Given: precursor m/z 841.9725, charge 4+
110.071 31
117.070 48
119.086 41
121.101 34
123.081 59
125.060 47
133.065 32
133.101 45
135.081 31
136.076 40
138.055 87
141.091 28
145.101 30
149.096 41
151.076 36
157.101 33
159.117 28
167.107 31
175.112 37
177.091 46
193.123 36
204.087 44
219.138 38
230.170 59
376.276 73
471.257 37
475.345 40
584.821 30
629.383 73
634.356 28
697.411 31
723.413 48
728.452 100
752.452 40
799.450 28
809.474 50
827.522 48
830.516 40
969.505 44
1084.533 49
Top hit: (+229.16)-GQTLVVQFTVK(+229.16)HEQNIDC(+57.02)GGGYVK(+229.16)
Probability: 90%
Calculated mass: 3363.8218 Da
Precursor mass error: +11.6 ppm
Share of listed intensity explained: 44%
Bonds covered: 11 of 23
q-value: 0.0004
Fragment assignments:
ion	m/z
immonium H	110.071
immonium Y	136.076
intact tag	230.170
y_1	376.276
y_2	475.345
b_4	629.383
b_15³⁺	723.413
b_5	728.452
y_5	752.452
b_17³⁺	799.450
y_6	809.474
b_6	827.522
b_11²⁺	830.516
y_7	969.505
y_8	1084.533

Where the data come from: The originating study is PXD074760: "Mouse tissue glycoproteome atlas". The sample originates from Mus musculus. Experimental condition: strain: C57BL/6N; material: small intestine; extract: glycopeptide enriched (ZIC-HILIC); sex: 5 male and 5 female mice plus pooled reference in one TMT set. Proteolytic enzyme: trypsin. Fragmentation by HCD; spectra measured on Orbitrap Exploris 240.